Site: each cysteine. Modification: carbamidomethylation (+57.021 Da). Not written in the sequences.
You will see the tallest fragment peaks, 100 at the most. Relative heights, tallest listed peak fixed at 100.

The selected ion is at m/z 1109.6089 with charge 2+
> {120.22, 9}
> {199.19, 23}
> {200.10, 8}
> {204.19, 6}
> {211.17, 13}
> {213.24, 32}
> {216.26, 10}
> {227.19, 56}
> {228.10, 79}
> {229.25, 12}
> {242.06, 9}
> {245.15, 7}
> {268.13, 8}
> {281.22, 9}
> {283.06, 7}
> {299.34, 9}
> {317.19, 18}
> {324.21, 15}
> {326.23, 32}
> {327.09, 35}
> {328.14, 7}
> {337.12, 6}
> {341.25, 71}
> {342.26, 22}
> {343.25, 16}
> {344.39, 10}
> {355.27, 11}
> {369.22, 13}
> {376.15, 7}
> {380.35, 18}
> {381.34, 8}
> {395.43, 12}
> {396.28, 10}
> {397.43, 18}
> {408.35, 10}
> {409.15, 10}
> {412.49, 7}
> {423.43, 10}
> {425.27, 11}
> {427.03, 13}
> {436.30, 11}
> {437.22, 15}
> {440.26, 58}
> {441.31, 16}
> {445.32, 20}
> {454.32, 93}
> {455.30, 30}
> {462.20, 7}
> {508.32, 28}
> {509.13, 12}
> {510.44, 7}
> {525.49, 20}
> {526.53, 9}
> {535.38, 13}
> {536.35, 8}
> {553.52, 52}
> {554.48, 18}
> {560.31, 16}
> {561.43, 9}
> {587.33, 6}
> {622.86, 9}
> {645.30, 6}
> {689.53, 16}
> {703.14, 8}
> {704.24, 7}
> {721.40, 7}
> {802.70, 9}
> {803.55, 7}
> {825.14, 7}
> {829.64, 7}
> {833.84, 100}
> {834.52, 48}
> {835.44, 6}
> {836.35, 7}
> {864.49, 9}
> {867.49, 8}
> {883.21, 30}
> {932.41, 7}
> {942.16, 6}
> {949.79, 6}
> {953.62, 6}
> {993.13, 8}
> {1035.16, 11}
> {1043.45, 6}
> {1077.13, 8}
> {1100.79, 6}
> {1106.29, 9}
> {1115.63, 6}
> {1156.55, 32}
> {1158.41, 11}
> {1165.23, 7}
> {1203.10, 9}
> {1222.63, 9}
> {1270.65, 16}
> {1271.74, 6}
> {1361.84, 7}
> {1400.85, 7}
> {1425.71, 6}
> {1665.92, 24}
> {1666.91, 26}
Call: ILVQVPGLQNPQELEDQLGK
Est. probability: 99%
Close rivals: nothing close
Formula: C98H164N26O32
Cleavages seen: 10 of 19
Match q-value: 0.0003
Protein: Protein translocase subunit SecD (secD, A0A1S1P3C0)
Position in protein: 199-218
Species: Methylorubrum extorquens
Identified fragments:
204.19,y2
317.19,y3
445.32,y4
560.31,y5
1156.55,y10
1270.65,y11
1665.92,y15
833.84,y15++
883.21,y16++
227.19,b2
326.23,b3
454.32,b4
553.52,b5
436.30,b4-H2O
437.22,b4-NH3
535.38,b5-H2O
199.19,a2
525.49,a5
689.53,b7-H2O or y6
1100.79,prec-H2O++
455.30,b4 isotope
554.48,b5 isotope
1271.74,y11 isotope
1666.91,y15 isotope

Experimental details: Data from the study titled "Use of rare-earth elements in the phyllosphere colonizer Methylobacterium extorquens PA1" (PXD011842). The sample was sourced from Methylorubrum extorquens PA1. The sample: strain: PA1; material: bacterial cells. Proteins were cut into peptides with trypsin. The instrument in this experiment was Orbitrap Fusion; ions were fragmented by HCD. MS2 resolution: low (0.5 m/z tolerance).